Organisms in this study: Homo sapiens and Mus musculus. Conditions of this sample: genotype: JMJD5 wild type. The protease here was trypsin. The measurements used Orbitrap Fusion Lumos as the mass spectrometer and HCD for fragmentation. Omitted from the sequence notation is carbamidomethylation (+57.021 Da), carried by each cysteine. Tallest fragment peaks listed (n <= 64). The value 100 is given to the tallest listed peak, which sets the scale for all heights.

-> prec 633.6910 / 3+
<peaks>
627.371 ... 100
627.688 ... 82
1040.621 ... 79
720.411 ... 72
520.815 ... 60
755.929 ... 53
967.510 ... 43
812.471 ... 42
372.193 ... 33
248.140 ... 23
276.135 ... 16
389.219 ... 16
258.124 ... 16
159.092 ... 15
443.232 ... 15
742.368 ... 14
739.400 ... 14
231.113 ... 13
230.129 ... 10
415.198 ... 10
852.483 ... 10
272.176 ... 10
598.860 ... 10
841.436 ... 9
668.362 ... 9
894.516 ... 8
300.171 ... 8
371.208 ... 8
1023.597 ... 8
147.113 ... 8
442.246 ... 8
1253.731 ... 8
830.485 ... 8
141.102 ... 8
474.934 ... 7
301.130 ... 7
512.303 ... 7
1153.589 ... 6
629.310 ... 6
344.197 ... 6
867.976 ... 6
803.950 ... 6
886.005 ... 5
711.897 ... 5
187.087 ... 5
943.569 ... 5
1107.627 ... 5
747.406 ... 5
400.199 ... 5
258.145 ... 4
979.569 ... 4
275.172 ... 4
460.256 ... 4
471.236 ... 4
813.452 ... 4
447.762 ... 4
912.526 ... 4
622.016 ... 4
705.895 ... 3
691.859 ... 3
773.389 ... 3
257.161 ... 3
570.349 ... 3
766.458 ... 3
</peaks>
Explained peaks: 147.113 = y1 | 159.092 = Imm-W | 248.140 = a2 | 257.161 = y2-H2O | 258.124 = b2-H2O | 258.145 = y2-NH3 | 275.172 = y2 | 276.135 = b2 | 301.130 = internal WGG | 371.208 = b3-H2O | 372.193 = b3-NH3 | 389.219 = b3 | 400.199 = internal WGGV | 442.246 = b4-H2O | 443.232 = b4-NH3 | 460.256 = b4 | 512.303 = y9-NH3²⁺ | 520.815 = y9²⁺ | 570.349 = y10²⁺ | 598.860 = y11²⁺ | 627.371 = y12²⁺ | 627.688 = prec-H2O³⁺ | 629.310 = b5-NH3 | 711.897 = y13-NH3²⁺ | 720.411 = y13²⁺ | 742.368 = b7-H2O | 747.406 = b14-H2O²⁺ | 755.929 = y14²⁺ | 803.950 = b15-H2O²⁺ | 812.471 = y15²⁺ | 813.452 = y7-NH3 | 830.485 = y7 | 841.436 = b8-H2O | 867.976 = b16-H2O²⁺ | 886.005 = y16²⁺ | 943.569 = y8 | 1023.597 = y9-NH3 | 1040.621 = y9 | 1253.731 = y12
Likeliest peptide: QFLAWGGVPLGRTQLQK
Certainty: 99%
Molecular formula: C88H139N25O22
Theoretical neutral mass: 1898.0527 Da
Error: -0.8 ppm
Backbone bonds with an ion: 12 of 16
From protein: Centrosomal protein of 192 kDa (CEP192, Q8TEP8)
Location: 1770-1786